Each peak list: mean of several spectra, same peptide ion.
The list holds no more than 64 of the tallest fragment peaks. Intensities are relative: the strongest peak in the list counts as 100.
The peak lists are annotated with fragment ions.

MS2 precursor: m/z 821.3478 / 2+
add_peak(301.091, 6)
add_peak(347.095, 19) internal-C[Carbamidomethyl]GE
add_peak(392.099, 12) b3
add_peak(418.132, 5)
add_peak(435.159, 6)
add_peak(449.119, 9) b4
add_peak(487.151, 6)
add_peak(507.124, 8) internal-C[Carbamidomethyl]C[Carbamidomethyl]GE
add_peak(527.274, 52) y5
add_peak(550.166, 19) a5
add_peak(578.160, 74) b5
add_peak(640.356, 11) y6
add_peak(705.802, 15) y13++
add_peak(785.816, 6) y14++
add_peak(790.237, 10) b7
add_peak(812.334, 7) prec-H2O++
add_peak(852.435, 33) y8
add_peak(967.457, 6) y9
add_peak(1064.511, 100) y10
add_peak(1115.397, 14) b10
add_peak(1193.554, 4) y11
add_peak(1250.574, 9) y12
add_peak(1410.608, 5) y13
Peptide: AC[Carbamidomethyl]C[Carbamidomethyl]GEPDPDIPEGPK
Posterior probability: 99%
Close rivals: none
Mods: carbamidomethylation on C2 and carbamidomethylation on C3 | Calculated mass: 1640.6811 Da | Intensity explained: 95% | Order taken from the database: P8-D9, P11-K15

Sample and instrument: Taxonomy: Zea mays. The fragmentation method was CID.